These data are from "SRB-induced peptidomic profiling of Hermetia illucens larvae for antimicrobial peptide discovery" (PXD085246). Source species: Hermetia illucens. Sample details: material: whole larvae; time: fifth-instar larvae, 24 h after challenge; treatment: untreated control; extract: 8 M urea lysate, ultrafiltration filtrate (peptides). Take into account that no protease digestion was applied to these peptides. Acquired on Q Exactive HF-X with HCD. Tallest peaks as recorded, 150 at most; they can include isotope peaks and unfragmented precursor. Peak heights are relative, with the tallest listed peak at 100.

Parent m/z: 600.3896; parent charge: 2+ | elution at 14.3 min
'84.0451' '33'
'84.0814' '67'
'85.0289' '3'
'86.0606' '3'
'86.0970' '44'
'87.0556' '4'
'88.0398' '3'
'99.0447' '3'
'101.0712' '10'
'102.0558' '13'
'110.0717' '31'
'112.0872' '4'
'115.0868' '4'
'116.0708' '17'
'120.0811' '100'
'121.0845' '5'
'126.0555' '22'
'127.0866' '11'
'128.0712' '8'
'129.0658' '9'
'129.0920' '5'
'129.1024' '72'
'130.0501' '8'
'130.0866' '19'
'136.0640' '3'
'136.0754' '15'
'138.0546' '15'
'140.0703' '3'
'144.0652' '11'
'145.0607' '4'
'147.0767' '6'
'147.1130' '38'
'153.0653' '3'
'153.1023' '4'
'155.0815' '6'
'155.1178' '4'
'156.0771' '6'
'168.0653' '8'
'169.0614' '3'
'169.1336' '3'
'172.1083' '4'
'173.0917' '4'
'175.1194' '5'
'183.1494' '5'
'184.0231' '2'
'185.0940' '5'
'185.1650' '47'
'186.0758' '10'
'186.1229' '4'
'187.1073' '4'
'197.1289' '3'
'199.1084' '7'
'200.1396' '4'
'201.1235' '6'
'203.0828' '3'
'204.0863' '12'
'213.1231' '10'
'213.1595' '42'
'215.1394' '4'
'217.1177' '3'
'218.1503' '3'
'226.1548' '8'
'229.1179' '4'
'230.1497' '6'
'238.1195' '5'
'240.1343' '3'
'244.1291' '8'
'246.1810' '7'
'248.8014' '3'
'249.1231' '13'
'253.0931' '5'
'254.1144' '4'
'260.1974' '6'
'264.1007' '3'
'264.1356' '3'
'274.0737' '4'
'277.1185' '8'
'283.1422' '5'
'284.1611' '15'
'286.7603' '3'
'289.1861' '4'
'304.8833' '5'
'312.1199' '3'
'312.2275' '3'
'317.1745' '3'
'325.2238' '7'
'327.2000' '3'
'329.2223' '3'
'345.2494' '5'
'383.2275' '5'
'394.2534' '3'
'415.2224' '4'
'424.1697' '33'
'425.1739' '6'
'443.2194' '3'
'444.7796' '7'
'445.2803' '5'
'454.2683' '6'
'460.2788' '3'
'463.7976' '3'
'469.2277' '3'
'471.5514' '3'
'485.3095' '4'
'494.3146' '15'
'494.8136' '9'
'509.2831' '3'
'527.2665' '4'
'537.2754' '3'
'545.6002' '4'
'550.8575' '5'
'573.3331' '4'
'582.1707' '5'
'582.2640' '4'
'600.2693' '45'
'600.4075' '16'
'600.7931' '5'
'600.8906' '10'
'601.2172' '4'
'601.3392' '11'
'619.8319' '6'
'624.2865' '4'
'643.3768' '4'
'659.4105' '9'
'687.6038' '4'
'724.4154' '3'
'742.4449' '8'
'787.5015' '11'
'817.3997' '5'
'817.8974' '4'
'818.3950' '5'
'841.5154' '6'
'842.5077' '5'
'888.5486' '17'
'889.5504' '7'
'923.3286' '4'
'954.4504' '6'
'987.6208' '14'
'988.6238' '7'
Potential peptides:
- VIVTKAKDVVK, probability 99%
Formula: C55H102N14O15
Intensity explained: 35%
Peaks accounted for: 147.1130 -> y1 | 246.1810 -> y2 | 345.2494 -> y3 | 460.2788 -> y4 | 659.4105 -> y6 | 787.5015 -> y7 | 394.2534 -> y7²⁺ | 888.5486 -> y8 | 444.7796 -> y8²⁺ | 987.6208 -> y9 | 494.3146 -> y9²⁺ | 550.8575 -> y10²⁺ | 213.1595 -> b2 | 312.2275 -> b3 | 129.1024 -> y1-H2O | 130.0866 -> y1-NH3 | 485.3095 -> y9-H2O²⁺ | 185.1650 -> a2 | 84.0814 -> K-NH3 immonium | 86.0970 -> L/I immonium | 88.0398 -> D immonium | 445.2803 -> y8²⁺+i | 494.8136 -> y9²⁺+i | 889.5504 -> y8+i | 988.6238 -> y9+i